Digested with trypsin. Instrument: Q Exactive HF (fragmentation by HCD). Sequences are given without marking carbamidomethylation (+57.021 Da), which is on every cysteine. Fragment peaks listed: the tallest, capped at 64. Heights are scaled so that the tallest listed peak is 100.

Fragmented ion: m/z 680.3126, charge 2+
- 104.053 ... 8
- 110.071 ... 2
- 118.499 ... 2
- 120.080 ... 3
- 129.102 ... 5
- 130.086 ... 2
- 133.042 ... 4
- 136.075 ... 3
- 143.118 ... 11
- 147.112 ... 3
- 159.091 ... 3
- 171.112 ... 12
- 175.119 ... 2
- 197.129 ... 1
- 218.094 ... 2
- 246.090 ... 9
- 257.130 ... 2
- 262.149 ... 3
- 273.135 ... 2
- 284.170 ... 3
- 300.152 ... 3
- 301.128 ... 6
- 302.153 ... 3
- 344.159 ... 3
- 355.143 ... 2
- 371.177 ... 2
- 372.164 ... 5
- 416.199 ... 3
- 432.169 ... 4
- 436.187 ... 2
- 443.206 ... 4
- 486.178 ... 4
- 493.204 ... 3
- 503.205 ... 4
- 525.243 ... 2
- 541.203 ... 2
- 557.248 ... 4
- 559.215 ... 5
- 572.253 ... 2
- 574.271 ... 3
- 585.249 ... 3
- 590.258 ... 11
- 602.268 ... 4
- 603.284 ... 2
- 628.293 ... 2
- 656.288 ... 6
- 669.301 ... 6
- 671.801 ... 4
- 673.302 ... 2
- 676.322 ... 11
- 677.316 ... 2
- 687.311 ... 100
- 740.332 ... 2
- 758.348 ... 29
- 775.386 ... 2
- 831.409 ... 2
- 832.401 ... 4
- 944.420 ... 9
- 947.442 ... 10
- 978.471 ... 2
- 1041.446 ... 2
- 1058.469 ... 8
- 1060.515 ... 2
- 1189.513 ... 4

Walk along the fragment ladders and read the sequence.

Converting the precursor at m/z 680.3126 (2+) to neutral mass gives 1358.611 Da.

y ions read from the C-terminal end; the starting point is water plus a proton (19.018):
y1 147.112: +128.094 = K
y3 436.187: +289.075 = maybe C(+57.02) + E; order not shown
y4 493.204: +57.017 = G
y5 590.258: +97.054 = P
y6 687.311: +97.053 = P
y7 758.348: +71.037 = A
y8 944.420: +186.072 = W
y9 1058.469: +114.049 = N
y10 1189.513: +131.044 = M
Last y ion to MH+: 170.10 = maybe A + V, or G + L/I; order not shown

Reading the b ions from the N-terminus, with a proton (1.007) as the start:
b2 171.112: +170.105 = maybe A + V, or G + L/I; order not shown
b3 302.153: +131.041 = M
b4 416.199: +114.046 = N
b5 602.268: +186.069 = W
b6 673.302: +71.034 = A

From these steps alone: [170.105]MNWAPPG[289.075]K.

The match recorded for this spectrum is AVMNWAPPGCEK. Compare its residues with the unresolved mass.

170.105 Da is AV, whose residues add up to 170.106.
289.075 Da is C[Carbamidomethyl]E, whose residues add up to 289.073.
Calculated mass 1358.611 Da; observed 1358.611 Da.

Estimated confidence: high, 99%
Labelled peaks: y(1) +K = 147.112, y(3) +CE = 436.187, y(4) +G = 493.204, y(5) +P = 590.258, y(6) +P = 687.311, y(6)²⁺ = 344.159, y(7) +A = 758.348, y(8) +W = 944.420, y(9) +N = 1058.469, y(10) +M = 1189.513, b(2) +AV = 171.112, b(3) +M = 302.153, b(4) +N = 416.199, b(5) +W = 602.268, b(6) +A = 673.302, y(1)-H2O = 129.102, y(1)-NH3 = 130.086, y(5)-H2O = 572.253, y(6)-H2O = 669.301, y(7)-H2O = 740.332, y(9)-NH3 = 1041.446, b(5)-NH3 = 585.249, b(6)-NH3 = 656.288, a(2) = 143.118, precursor-NH3²⁺ = 671.801, internal MN-CO = 218.094, internal MN = 246.090, internal NW-CO = 273.135, internal NW = 301.128, internal NWA = 372.164, internal MNW = 432.169, internal MNWA = 503.205, internal PPGCE = 541.203, immonium M = 104.053, immonium C(cam) = 133.042, immonium W = 159.091